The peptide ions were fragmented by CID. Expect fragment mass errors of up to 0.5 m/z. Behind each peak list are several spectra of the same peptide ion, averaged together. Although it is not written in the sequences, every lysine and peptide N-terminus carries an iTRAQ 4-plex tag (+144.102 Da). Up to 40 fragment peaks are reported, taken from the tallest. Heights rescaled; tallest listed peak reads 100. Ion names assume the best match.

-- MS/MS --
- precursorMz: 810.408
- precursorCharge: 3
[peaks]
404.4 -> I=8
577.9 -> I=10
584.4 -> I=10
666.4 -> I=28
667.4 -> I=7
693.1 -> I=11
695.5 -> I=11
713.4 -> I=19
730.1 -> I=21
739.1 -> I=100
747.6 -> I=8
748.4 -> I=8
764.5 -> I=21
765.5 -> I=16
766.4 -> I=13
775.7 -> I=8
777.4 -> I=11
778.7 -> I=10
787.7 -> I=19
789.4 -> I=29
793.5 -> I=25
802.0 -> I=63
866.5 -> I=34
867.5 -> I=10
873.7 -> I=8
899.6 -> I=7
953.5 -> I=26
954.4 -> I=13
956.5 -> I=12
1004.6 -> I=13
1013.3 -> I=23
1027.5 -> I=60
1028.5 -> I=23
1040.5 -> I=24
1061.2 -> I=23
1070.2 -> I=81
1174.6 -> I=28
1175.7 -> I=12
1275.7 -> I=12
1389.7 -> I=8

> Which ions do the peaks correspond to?
y2	404.4
y4	666.4
y6	866.5
y7	953.5
y8	1040.5
y9(2+)	577.9
b4	584.4
b5	713.4
b7	899.6
b8	956.5
b9	1027.5
b10	1174.6
b11	1275.7
b12	1389.7
b13(2+)	739.1
b18(2+)	1013.3
b19(2+)	1070.2
y5-H2O	777.4
b13-H2O(2+)	730.1
b16-H2O(2+)	873.7
b18-H2O(2+)	1004.6
b19-H2O(2+)	1061.2
b12(2+) or b5-H2O	695.5
y4 iso1	667.4
y6 iso1	867.5
y7 iso1	954.4
b9 iso1	1028.5
b10 iso1	1175.7

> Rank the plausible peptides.
  VLNLEEGGAFTNSSAEDM[+15.9949]LK, 99%

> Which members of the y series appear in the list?
y2, y4, y6, y7, y8 and y9.